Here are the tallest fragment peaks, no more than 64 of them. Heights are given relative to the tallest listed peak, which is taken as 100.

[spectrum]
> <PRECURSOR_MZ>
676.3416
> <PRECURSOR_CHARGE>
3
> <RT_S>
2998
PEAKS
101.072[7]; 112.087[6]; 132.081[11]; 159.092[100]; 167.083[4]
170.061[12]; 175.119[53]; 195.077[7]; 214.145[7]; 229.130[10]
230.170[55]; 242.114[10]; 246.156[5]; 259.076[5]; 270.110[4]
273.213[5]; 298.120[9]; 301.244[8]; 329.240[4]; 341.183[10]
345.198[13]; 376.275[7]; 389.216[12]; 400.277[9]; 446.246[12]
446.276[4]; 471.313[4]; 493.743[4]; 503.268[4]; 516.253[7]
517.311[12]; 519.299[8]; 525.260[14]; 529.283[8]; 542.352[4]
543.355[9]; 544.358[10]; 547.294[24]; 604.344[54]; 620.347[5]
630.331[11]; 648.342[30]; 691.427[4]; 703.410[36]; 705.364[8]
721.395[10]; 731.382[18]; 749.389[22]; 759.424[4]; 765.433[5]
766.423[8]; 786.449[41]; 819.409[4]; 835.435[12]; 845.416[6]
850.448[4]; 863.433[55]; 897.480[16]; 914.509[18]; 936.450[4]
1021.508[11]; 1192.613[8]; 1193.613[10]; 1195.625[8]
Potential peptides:
1. (tmt)-DTTTTNWQM(ox)VSATVAR (99%)
Modified residues: a TMT 6/10/11-plex tag on the N-terminus and oxidation on M9
Bonds covered: 13 of 15
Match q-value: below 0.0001
Organism: Mus musculus
Neutral mass: 2026.003 Da
Annotation: {"175.119": "y1+", "246.156": "y2+", "446.276": "y4+", "517.311": "y5+", "604.344": "y6+", "703.410": "y7+", "850.448": "y8+", "345.198": "b1+", "446.246": "b2+", "547.294": "b3+", "648.342": "b4+", "749.389": "b5+", "863.433": "b6+", "229.130": "y2-NH3+", "786.449": "y8-CH4SO+", "914.509": "y9-CH4SO+", "529.283": "b3-H2O+", "630.331": "b4-H2O+", "731.382": "b5-H2O+", "845.416": "b6-H2O+", "519.299": "a3+", "620.347": "a4+", "721.395": "a5+", "835.435": "a6+", "101.072": "imm(Q)", "112.087": "imm(R-NH3)", "159.092": "imm(W)", "230.170": "cleaved tag"}

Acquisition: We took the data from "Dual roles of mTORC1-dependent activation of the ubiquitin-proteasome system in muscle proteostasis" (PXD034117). The analysed material came from Mus musculus. Recorded for this sample: material: skeletal muscle. Enzymatic digestion was performed using trypsin. The mass spectrometer used for acquisition was Q Exactive HF.